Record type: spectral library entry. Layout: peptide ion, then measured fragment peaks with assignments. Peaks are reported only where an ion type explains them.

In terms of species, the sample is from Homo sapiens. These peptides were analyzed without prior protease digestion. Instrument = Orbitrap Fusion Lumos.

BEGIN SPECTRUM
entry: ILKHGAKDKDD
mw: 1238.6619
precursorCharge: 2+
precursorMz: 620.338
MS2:
199.181 : 2 [a2], 227.176 : 1 [b2], 377.168 : 2 [y3], 474.320 : 2 [b4-H2O], 748.350 : 6 [y7], 863.513 : 2 [b8], 885.409 : 18 [y8], 991.610 : 7 [b9], 1013.505 : 14 [y9], 1088.624 : 2 [b10-H2O]
1106.635 : 8 [b10], 1126.589 : 6 [y10], 1239.673 : 100 [precursor]
END SPECTRUM
Estimated confidence: 99%

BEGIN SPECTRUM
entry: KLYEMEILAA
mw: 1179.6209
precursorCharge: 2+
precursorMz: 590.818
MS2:
136.076 : 3 [immonium Y], 157.134 : 2 [internal-LA-CO], 161.093 : 19 [y2], 185.129 : 5 [internal-LA], 261.091 : 1 [internal-EM], 274.177 : 2 [y3], 374.176 : 1 [internal-MEI], 405.251 : 1 [b3], 503.219 : 2 [internal-EMEI], 534.294 : 2 [b4]
553.198 : 2 [internal-YEME], 665.335 : 4 [b5], 766.383 : 1 [a6], 776.368 : 2 [b6-H2O], 794.378 : 48 [b6], 879.468 : 9 [a7], 889.452 : 5 [b7-H2O], 907.463 : 100 [b7], 992.552 : 6 [a8], 1002.536 : 3 [b8-H2O]
1020.547 : 49 [b8], 1091.583 : 4 [b9]
END SPECTRUM
Estimated confidence: 99%

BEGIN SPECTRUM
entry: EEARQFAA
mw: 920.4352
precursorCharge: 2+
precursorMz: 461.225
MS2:
101.071 : 7 [immonium Q], 102.055 : 6 [a1], 120.081 : 56 [immonium F], 161.093 : 15 [y2], 231.098 : 12 [a2], 241.083 : 12 [b2-H2O], 468.222 : 26 [b4-H2O], 485.248 : 14 [internal-EARQ], 596.281 : 100 [b5-H2O], 614.291 : 17 [b5]
663.360 : 36 [y6], 733.365 : 52 [a6], 743.350 : 81 [b6-H2O], 761.361 : 39 [b6], 792.404 : 6 [y7], 804.402 : 8 [a7], 814.388 : 28 [b7-H2O], 832.398 : 10 [b7]
END SPECTRUM
Estimated confidence: 99%

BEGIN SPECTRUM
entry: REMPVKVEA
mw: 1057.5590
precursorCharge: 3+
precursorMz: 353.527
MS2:
104.053 : 20 [immonium M], 169.134 : 11 [internal-PV-CO], 197.129 : 7 [internal-PV], 201.088 : 10 [y2-H2O], 228.172 : 13 [internal-VK], 229.119 : 6 [internal-VE], 258.157 : 19 [a2], 269.126 : 6 [b2-NH3], 286.152 : 100 [b2], 325.225 : 12 [internal-PVK]
327.240 : 5 [internal-VKV], 389.198 : 33 [a3], 417.193 : 53 [b3], 424.293 : 20 [internal-PVKV], 446.263 : 22 [y4], 545.331 : 9 [y5], 553.337 : 8 [internal-PVKVE], 585.320 : 22 [a5], 613.315 : 25 [b5], 624.374 : 5 [y6-H2O]
642.385 : 20 [y6], 741.410 : 9 [b6], 822.468 : 12 [b7-H2O], 840.479 : 7 [b7]
END SPECTRUM
Estimated confidence: 99%

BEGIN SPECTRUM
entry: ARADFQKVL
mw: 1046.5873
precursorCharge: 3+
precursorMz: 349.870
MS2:
120.081 : 69 [immonium F], 132.102 : 11 [y1], 211.120 : 22 [b2-NH3], 228.146 : 14 [b2], 271.188 : 6 [a3], 299.183 : 8 [b3], 356.230 : 6 [internal-QKV], 359.267 : 11 [y3], 414.211 : 100 [b4], 469.315 : 6 [y4-H2O]
470.299 : 12 [y4-NH3], 533.285 : 23 [a5], 561.280 : 18 [b5], 661.344 : 7 [a6], 689.339 : 19 [b6], 817.434 : 6 [b7], 898.491 : 8 [b8-H2O], 916.502 : 12 [b8]
END SPECTRUM
Estimated confidence: 99%